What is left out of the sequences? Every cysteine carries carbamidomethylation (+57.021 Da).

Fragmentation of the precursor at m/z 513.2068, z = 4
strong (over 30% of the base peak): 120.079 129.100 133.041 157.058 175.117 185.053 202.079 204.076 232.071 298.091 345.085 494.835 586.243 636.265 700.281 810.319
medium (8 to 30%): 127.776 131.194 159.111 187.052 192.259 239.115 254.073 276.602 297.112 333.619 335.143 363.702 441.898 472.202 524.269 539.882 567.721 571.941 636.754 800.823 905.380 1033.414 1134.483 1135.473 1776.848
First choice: SNCASVCHTEGFNGGHCR
Reliability: near certain
Also possible: none
Mods: only the fixed ones; Precursor mass error: -0.9 ppm; Explained intensity: 41%; Precursor neutral mass: 2048.798 Da; Residues whose order the peaks leave open: S1-N2, C3-A4, S5-C7, H8-T9, E10-F12
Peak annotations: {"120.079": "immonium F", "133.041": "immonium C(cam)", "175.117": "y1", "185.053": "b2-NH3", "202.079": "b2", "335.143": "y2", "345.085": "b3-NH3", "472.202": "y3", "539.882": "y14 3+", "586.243": "y5", "636.265": "y11 2+", "700.281": "y6", "1033.414": "y9"}

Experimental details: Recorded for this sample: organism: Nicotiana benthamiana. For digestion, trypsin was used. Instrument: Orbitrap Exploris 480 (fragmentation by HCD).